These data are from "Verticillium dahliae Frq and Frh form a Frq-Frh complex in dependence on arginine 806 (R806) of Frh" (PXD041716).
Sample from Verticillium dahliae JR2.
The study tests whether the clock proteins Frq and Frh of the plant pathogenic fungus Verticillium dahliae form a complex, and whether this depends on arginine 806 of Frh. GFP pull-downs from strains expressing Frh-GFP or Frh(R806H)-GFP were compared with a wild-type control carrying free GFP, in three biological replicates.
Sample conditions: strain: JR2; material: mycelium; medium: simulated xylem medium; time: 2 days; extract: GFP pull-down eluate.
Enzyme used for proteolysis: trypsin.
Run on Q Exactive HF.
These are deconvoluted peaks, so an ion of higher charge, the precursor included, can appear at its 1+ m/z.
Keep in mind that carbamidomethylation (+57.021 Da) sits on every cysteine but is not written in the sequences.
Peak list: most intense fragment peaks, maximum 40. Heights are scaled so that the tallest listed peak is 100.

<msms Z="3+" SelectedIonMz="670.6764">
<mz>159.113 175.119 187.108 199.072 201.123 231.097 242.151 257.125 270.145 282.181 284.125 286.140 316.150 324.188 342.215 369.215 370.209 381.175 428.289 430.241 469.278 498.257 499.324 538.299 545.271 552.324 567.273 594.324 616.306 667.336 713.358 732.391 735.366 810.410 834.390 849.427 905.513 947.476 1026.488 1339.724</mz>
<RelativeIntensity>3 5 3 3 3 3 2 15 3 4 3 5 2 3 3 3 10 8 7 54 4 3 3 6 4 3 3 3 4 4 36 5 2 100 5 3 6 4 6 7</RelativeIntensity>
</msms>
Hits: {"GAQIVSLSVESEPPADPSAR": "very strong, 99%"}
Modifications: none
Formula: C85H140N24O32
Theoretical neutral mass: 2009.0065 Da
Share of listed intensity explained: 77%
Bonds covered: 10 of 19
Protein: Sm protein B (BJF96_g10127, A0A2J8BP68)
Position in protein: 84-103
Precursor neutral mass: 2009.007 Da
Residues the ladder does not order: G1-Q3, S6-E10, S11-E12, P17-A19
Peak assignments: y8 810.410 | y4 430.241 | y7 713.358 | b3 257.125 | b4 370.209 | internal-PPAD 381.175 | y10 1026.488 | b6-H2O 538.299 | y1 175.119 | b5 469.278 | y6 616.306 | y5 545.271 | internal-SL 201.123 | internal-VS-CO 159.113 | internal-PAD 284.125 | a4 342.215 | internal-VS 187.108 | internal-QI 242.151 | internal-SVE 316.150